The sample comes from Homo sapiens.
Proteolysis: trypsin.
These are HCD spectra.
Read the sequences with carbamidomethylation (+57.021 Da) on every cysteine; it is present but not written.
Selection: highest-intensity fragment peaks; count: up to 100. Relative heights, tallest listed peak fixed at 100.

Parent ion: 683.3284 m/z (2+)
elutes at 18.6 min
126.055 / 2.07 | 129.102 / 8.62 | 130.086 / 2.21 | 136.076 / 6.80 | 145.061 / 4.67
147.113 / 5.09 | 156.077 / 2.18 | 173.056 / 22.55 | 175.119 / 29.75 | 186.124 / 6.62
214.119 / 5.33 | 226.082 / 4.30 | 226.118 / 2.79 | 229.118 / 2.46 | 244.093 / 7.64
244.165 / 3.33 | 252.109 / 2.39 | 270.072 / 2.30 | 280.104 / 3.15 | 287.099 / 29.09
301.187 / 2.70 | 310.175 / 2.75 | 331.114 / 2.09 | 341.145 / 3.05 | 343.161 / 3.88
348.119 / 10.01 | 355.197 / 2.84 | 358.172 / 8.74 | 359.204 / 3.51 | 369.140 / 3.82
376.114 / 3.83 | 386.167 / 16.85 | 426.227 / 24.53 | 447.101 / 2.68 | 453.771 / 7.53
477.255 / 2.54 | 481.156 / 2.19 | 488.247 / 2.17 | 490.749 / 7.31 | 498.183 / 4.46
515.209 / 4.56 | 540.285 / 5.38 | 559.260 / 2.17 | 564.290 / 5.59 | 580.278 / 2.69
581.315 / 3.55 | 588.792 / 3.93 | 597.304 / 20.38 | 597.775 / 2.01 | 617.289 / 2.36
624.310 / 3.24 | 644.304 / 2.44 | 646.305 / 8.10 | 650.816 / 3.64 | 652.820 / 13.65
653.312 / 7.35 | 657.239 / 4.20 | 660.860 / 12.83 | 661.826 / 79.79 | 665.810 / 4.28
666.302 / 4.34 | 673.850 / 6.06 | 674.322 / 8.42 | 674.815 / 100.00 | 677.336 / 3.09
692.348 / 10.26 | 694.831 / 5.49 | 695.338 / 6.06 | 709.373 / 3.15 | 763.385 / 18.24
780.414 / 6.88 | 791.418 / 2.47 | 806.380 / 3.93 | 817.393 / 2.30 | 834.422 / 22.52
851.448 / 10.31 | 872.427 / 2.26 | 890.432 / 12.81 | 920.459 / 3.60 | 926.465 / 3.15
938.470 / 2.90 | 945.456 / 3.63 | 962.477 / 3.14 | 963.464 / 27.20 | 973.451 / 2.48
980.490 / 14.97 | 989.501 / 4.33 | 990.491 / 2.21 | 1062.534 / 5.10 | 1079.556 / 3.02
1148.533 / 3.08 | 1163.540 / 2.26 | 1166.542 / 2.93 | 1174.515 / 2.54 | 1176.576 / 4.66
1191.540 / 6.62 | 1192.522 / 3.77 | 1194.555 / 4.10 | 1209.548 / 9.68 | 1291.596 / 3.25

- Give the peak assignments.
  175.119,y1 +R
581.315,y4 +SYR
709.373,y5 +Q
780.414,y6 +A
851.448,y7 +A
426.227,y7(2+)
980.490,y8 +E
490.749,y8(2+)
1079.556,y9 +V
540.285,y9(2+)
597.304,y10(2+) +N
173.056,b1 +(carb)-E
287.099,b2 +N
386.167,b3 +V
515.209,b4 +E
1191.540,b10
477.255,y3-NH3
564.290,y4-NH3
692.348,y5-NH3
763.385,y6-NH3
834.422,y7-NH3
962.477,y8-H2O
963.464,y8-NH3
1062.534,y9-NH3
1176.576,y10-NH3
588.792,y10-NH3(2+)
270.072,b2-NH3
369.140,b3-NH3
498.183,b4-NH3
1174.515,b10-NH3
145.061,a1
358.172,a3
1163.540,a10
674.322,prec-H2O(2+)
674.815,prec-NH3(2+)
186.124,internal NV-CO
214.119,internal NV
229.118,internal VE
343.161,internal NVE
136.076,imm Y

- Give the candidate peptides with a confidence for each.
  (carb)-ENVEAAQSYRR
ID confidence: 0.99

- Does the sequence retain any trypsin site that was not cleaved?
  1, located after R10.

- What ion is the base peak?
  m/z 674.815 is labelled prec-NH3(2+), which refers to the whole peptide after loss of ammonia.

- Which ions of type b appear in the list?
  b1, b2, b3, b4 and b10.